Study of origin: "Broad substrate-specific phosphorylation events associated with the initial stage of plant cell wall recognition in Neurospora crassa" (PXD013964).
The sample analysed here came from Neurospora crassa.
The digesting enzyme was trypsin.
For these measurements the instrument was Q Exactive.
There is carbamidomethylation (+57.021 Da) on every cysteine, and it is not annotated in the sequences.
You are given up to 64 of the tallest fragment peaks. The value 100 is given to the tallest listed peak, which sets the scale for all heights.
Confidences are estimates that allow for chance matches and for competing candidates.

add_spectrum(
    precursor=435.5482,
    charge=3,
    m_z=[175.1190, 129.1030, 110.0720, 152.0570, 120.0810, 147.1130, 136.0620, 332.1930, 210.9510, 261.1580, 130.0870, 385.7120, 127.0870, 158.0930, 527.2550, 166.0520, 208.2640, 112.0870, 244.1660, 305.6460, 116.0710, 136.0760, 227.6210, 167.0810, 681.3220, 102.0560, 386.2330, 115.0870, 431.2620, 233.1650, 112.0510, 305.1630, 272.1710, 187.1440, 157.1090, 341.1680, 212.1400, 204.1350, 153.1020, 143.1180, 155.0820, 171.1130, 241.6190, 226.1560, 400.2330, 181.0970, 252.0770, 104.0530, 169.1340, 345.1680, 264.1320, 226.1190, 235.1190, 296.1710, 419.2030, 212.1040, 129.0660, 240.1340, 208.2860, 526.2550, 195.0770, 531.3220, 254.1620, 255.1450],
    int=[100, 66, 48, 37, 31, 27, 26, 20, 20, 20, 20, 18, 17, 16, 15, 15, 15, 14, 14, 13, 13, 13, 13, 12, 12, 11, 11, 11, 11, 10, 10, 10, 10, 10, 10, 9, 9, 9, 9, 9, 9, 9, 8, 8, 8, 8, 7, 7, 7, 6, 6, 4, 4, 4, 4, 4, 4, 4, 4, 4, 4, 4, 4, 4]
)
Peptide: AAQQQPGQSDFK
Confidence: 0.35
Measured neutral mass: 1303.623 Da
Assignments: a2 115.0870 | imm F 120.0810 | y1-H2O 129.1030 | y1-NH3 130.0870 | y1 147.1130 | y6^2 341.1680 | b5 527.2550 | b7 681.3220